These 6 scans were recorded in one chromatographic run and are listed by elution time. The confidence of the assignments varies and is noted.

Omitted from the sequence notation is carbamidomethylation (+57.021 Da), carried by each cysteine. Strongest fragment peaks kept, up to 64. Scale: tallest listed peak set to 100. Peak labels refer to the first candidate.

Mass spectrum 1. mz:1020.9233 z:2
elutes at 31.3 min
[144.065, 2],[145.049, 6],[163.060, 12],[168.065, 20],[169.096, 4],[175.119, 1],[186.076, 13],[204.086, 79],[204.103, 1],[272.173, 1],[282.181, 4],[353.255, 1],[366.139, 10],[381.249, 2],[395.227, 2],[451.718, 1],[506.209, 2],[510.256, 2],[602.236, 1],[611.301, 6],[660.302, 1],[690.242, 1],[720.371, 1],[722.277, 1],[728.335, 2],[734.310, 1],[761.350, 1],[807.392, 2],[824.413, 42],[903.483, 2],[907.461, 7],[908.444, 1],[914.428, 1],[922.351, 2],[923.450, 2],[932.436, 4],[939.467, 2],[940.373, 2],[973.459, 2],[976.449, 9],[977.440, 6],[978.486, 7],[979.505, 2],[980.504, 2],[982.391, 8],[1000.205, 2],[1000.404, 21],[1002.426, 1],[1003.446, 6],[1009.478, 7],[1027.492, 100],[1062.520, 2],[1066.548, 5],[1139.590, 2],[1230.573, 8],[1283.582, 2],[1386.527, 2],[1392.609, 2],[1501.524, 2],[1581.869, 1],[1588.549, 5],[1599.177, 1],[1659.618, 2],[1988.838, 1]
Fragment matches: y4 = 506.209 | y6 +SE = 722.277 | y14 = 1386.527 | y15 +D = 1501.524 | y16 +S = 1588.549 | y17 +A = 1659.618 | b2 +AP = 169.096 | b3 +L = 282.181 | b4 +V = 381.249 | a4 = 353.255
Best hit: APLVASDSSSSGGSDSEDDEK isolated at M+1
Est. probability: 75%
Could also be: none

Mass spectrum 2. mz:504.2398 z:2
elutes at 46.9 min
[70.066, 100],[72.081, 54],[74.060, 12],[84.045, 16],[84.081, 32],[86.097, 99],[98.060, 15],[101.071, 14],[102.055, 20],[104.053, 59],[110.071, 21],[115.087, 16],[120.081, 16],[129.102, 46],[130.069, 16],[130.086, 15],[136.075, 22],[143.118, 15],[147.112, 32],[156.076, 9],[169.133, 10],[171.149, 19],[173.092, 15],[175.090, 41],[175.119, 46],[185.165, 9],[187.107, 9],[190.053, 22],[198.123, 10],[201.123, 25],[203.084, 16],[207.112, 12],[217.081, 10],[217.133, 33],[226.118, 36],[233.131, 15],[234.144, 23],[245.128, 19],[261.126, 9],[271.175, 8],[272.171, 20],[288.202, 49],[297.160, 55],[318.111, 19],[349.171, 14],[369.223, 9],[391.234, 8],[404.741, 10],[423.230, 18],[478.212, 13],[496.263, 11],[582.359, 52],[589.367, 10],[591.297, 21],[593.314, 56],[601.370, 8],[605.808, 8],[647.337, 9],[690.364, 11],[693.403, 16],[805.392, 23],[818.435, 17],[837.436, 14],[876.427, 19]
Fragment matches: y1 +K = 147.112 | y2 +S = 234.144 | y3 +D = 349.171 | y4 +E = 478.212 | y5 +L = 591.297 | y6 +V = 690.364 | y7 +D = 805.392 | y8 +A = 876.427 | b2 +MA = 203.084 | b3 +D = 318.111 | y1-H2O = 129.102 | y1-NH3 = 130.086 | a2 = 175.090 | immonium V = 72.081 | immonium E-H2O = 84.045 | immonium K-NH3 = 84.081 | immonium L/I = 86.097 | immonium E = 102.055 | immonium M = 104.053
Best hit: MADVLEDSK
Est. probability: 99%
Could also be: none
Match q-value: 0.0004

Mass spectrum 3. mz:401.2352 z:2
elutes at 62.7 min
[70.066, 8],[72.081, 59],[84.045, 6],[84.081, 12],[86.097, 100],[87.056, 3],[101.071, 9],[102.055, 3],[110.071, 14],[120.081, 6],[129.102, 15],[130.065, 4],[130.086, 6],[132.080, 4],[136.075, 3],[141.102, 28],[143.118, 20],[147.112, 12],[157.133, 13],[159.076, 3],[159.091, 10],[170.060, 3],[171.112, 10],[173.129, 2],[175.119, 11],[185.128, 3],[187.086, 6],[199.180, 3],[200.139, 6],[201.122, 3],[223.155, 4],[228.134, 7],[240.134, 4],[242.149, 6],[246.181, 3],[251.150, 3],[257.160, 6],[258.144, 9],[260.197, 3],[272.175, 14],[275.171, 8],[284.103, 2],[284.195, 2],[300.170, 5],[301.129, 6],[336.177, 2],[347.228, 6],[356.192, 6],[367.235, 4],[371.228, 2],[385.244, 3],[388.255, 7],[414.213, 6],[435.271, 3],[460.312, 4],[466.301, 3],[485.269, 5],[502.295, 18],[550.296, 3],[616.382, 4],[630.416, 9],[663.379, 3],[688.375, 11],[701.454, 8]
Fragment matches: y1 +K = 147.112 | y2 +Q = 275.171 | y3 +L = 388.255 | y5 +GG = 502.295 | b2 +WL = 300.170 | b4 +GG = 414.213 | y1-H2O = 129.102 | y1-NH3 = 130.086 | y2-H2O = 257.160 | y2-NH3 = 258.144 | y3-NH3 = 371.228 | y5-NH3 = 485.269 | a2 = 272.175 | LGG internal = 228.134 | GGLQ internal = 356.192 | immonium Q-NH3 = 84.045 | immonium K-NH3 = 84.081 | immonium L/I = 86.097 | immonium Q = 101.071 | immonium W = 159.091
Best hit: WLGGLQK
Est. probability: 95%
Could also be: none
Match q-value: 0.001

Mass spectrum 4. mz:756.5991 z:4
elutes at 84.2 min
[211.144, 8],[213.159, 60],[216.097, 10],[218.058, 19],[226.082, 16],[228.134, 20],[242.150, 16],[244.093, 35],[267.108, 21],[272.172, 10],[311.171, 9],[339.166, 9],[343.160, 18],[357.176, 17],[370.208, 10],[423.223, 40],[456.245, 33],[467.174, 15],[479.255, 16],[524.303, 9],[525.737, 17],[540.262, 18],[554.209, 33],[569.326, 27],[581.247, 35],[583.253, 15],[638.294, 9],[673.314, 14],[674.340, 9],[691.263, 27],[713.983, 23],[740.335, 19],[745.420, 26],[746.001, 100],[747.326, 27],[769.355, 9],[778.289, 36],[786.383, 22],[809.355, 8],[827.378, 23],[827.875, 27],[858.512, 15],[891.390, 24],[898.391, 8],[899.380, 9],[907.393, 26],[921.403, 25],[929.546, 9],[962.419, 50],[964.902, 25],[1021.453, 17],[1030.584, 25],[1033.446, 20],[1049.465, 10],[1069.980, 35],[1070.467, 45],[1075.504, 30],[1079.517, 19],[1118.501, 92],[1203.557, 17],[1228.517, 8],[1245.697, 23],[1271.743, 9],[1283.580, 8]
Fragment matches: y3 +CCK = 467.174 | y4 +S = 554.209 | y5 +H = 691.263 | y6 +S = 778.289 | y7 +L = 891.390 | y8 +A = 962.419 | y9 +I = 1075.504 | y10 +Q = 1203.557 | y14++ = 827.378 | y15++ +C = 907.393 | y16++ +D = 964.902 | y17++ +L = 1021.453 | y18++ +P = 1069.980 | y19++ +P = 1118.501 | y19+++ = 746.001 | y22++ +IGC = 1283.580 | b2 +LV = 213.159 | b4 +EN = 456.245 | b5 +I = 569.326 | b7 +GC = 786.383 | y15-H2O++ = 898.391 | b7-NH3 = 769.355 | PL internal = 211.144 | EN-CO internal = 216.097 | GC internal = 218.058 | EN-H2O internal = 226.082 | NI internal = 228.134 | QI internal = 242.150 | EN internal = 244.093 | ENI-H2O internal = 339.166 | VEN internal = 343.160 | ENI internal = 357.176 | PPLD internal = 423.223 | PPLDC internal = 583.253 | y14++ isotope = 827.875
Best hit: LVENIGCPPLDCPESHQIALSHSCCK isolated at M+2
Est. probability: 99%
Could also be: none
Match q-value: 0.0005

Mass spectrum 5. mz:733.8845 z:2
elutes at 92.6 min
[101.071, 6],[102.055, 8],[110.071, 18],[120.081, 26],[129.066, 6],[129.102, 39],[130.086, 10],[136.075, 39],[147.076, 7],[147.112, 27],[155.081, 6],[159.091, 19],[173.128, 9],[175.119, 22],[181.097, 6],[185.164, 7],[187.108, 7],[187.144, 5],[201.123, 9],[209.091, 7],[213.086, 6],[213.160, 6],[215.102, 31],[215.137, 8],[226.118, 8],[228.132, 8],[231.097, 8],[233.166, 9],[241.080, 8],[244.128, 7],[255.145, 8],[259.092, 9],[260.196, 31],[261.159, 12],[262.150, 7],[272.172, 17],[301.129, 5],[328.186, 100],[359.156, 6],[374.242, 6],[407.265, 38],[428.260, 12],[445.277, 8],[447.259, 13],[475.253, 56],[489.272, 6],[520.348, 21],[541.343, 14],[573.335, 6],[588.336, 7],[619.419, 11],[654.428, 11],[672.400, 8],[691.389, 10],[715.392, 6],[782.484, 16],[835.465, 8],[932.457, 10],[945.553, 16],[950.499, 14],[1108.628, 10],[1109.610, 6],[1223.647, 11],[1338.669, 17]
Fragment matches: y1 +R = 175.119 | y2 +P = 272.172 | y4 +GV = 428.260 | y5 +L = 541.343 | y6 +I = 654.428 | y7 +Q = 782.484 | y8 +Y = 945.553 | y9 +Y = 1108.628 | y10 +D = 1223.647 | y11 +D = 1338.669 | b2 +KD = 244.128 | b3 +D = 359.156 | y2-NH3 = 255.145 | b2-H2O = 226.118 | immonium Q = 101.071 | immonium Y = 136.075
Best hit: KDDYYQILGVPR
Est. probability: 99%
Could also be: none
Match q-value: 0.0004

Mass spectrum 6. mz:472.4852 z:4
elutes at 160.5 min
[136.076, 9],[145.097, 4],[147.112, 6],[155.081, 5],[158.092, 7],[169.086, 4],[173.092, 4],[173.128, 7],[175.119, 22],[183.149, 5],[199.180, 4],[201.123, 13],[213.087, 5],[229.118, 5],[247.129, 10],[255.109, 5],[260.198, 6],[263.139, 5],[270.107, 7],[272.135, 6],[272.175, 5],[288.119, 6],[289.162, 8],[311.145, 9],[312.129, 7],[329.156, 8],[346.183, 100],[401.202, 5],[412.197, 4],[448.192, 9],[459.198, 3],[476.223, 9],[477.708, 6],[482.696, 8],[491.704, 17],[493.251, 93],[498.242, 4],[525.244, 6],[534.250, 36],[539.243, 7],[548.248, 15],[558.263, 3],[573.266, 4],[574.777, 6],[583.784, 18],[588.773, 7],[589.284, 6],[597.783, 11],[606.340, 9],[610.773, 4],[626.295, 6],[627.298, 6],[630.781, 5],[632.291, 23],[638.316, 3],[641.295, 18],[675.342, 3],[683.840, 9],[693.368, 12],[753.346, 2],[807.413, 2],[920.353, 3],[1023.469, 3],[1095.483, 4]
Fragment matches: y1 +R = 175.119 | y2 +N = 289.162 | y3 +G = 346.183 | y4 +F = 493.251 | y4++ = 247.129 | y5 +L = 606.340 | y6 +S = 693.368 | y11++ = 630.781 | b2 +AT = 173.092 | b3 +D = 288.119 | b4 +L = 401.202 | b10 = 1095.483 | y1-NH3 = 158.092 | y2-NH3 = 272.135 | y3-NH3 = 329.156 | y4-NH3 = 476.223 | b2-H2O = 155.081 | b3-H2O = 270.107 | a2 = 145.097 | SL-CO internal = 173.128 | SL internal = 201.123 | DL internal = 229.118
Best hit: ATDLLLDDSLVSLFGNR with a calcium ion in place of two protons (+37.947 Da) (unlocalised)
Est. probability: 90%
Could also be: none

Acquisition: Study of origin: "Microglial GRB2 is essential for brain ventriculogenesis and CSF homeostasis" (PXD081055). Sample origin: Mus musculus. Whole brain lysed in RIPA, reduced, alkylated, chloroform/methanol precipitated, LysC/trypsin digested, C18 desalted; nanoLC (nanoACQUITY C18, 180 min gradient) on Q Exactive Plus, data-dependent top-20 HCD, label-free quantification. Experimental condition: material: whole brain; genotype: wild type (Grb2 fl/fl control). enzyme=trypsin. Spectra from Q Exactive Plus, fragmentation method HCD.